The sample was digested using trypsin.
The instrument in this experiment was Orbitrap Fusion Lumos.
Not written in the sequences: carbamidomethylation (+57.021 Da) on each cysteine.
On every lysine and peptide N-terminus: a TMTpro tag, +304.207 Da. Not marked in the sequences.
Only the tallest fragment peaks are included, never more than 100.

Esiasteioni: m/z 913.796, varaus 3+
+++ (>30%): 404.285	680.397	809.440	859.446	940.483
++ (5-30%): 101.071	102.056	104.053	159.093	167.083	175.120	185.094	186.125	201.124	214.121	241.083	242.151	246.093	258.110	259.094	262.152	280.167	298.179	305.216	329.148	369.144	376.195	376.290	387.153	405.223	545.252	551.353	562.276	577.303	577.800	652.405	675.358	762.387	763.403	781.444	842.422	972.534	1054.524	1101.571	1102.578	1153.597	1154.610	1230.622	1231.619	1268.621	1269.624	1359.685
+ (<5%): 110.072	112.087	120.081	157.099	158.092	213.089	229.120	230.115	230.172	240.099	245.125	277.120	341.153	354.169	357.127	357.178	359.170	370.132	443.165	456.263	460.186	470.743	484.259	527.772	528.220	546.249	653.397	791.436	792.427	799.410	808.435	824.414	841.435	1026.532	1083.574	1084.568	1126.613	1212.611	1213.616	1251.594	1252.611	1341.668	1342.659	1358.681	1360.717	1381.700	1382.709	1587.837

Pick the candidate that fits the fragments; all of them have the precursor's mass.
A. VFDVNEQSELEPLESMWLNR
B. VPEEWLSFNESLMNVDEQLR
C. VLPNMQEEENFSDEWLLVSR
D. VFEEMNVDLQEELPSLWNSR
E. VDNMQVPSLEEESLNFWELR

The answer is D. Looking at matched b and y ions, we get 3 for A, 2 for B, 3 for C, 20 for D and 2 for E.

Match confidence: firm
What each peak is:
175.120 y1
262.152 y2
376.195 y3
562.276 y4
675.358 y5
762.387 y6
859.446 y7
972.534 y8
1101.571 y9
1230.622 y10
1358.681 y11
404.285 b1
551.353 b2
680.397 b3
809.440 b4
940.483 b5
1054.524 b6
1153.597 b7
1268.621 b8
1381.700 b9
158.092 y1-NH3
245.125 y2-NH3
359.170 y3-NH3
545.252 y4-NH3
841.435 y7-H2O
842.422 y7-NH3
1212.611 y10-H2O
791.436 b4-H2O
1251.594 b8-NH3
376.290 a1
652.405 a3
781.444 a4
1026.532 a6
157.099 int(PS-CO)
167.083 int(PS-H2O)
185.094 int(PS)
186.125 int(NV-CO)
201.124 int(SL)
214.121 int(NV)
229.120 int(DL)
230.115 int(QE-CO)
240.099 int(QE-H2O)
241.083 int(EE-H2O)
242.151 int(LQ)
246.093 int(MN)
258.110 int(QE)
259.094 int(EE)
277.120 int(FE)
280.167 int(LPS-H2O)
298.179 int(LPS)
329.148 int(NVD)
357.178 int(DLQ)
369.144 int(QEE-H2O)
387.153 int(QEE)
460.186 int(MNVD)
484.259 int(PSLW)
101.071 immonium Q
102.056 immonium E
104.053 immonium M
112.087 immonium R-NH3
120.081 immonium F
159.093 immonium W
305.216 tag ion
1102.578 y9 iso1
1154.610 b7 iso1
1231.619 y10 iso1
1269.624 b8 iso1
1359.685 y11 iso1
1382.709 b9 iso1